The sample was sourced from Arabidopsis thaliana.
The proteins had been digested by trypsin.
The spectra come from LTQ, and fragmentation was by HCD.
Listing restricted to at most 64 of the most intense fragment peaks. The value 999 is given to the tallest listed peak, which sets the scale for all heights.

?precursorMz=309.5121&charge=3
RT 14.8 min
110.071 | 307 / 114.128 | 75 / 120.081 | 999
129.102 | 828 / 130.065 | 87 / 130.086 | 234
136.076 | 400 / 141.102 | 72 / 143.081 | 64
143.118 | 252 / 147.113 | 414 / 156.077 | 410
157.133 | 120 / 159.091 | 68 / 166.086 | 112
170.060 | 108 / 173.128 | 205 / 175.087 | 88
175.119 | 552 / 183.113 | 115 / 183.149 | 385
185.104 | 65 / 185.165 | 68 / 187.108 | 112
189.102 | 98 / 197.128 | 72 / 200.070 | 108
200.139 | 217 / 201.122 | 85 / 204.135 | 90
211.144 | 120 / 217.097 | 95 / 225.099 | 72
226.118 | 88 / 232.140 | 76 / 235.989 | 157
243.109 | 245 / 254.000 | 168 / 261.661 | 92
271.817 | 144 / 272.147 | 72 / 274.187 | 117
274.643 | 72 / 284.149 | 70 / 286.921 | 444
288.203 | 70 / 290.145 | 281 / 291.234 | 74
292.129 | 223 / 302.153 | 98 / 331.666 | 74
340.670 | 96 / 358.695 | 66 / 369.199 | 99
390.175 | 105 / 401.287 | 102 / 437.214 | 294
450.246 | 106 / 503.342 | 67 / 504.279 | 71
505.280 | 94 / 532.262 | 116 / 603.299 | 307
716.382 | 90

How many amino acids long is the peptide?
Its length is 8 residues.

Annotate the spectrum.
175.119 y1, 136.076 immonium Y, 183.149 a2, 110.071 immonium H, 603.299 y5, 271.817 y7^3+, 211.144 b2, 532.262 y4, 369.199 y3, 302.153 y5^2+, 716.382 y6, 232.140 y2, 358.695 y6^2+, 185.104 y3^2+

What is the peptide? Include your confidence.
1. LPIAYHGR (prob. 99%)